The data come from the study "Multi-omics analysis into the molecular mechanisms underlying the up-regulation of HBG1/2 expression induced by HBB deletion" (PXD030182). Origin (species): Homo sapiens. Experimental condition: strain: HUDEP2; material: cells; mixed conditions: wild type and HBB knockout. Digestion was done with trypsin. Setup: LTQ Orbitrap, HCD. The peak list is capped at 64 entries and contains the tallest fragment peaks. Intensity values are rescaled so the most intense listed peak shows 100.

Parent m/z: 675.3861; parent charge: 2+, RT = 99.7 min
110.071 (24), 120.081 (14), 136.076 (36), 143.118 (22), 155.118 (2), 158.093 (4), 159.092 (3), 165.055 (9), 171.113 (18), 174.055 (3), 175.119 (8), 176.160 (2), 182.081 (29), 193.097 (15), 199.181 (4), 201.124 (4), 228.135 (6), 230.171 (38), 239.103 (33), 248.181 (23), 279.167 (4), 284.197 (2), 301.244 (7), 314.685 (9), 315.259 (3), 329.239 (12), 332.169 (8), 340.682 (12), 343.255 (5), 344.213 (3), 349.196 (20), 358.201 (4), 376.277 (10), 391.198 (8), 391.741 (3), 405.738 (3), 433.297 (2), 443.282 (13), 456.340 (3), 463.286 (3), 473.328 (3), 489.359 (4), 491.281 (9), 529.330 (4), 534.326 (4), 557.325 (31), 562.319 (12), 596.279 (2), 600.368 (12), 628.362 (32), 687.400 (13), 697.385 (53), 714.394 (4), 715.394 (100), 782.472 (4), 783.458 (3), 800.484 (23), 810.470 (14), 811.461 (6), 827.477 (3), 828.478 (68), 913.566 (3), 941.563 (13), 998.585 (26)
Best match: [TMT6plex]-VNNASLIGLGY
Match confidence: confident, 99%
Mods: a TMT 6/10/11-plex tag on the N-terminus; Monoisotopic mass: 1348.7554 Da; Intensity explained: 71%; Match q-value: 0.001; Protein match: Non-selective voltage-gated ion channel VDAC3 (VDAC3, Q9Y277); Taxon: Homo sapiens; Termini: one end was not made by the enzyme; Order taken from the database: none
Explained peaks: 136.076 -> immonium Y, 143.118 -> internal IG-CO, 171.113 -> internal IG, 182.081 -> y(1), 201.124 -> internal SL, 228.135 -> internal GLG, 230.171 -> tag ion, 239.103 -> y(2), 284.197 -> internal LIG, 301.244 -> a(1), 329.239 -> b(1), 391.198 -> y(4)-H2O, 443.282 -> b(2), 529.330 -> a(3), 557.325 -> b(3), 600.368 -> a(4), 628.362 -> b(4), 687.400 -> a(5), 697.385 -> b(5)-H2O, 715.394 -> b(5), 800.484 -> a(6), 810.470 -> b(6)-H2O, 828.478 -> b(6), 913.566 -> a(7), 941.563 -> b(7), 998.585 -> b(8)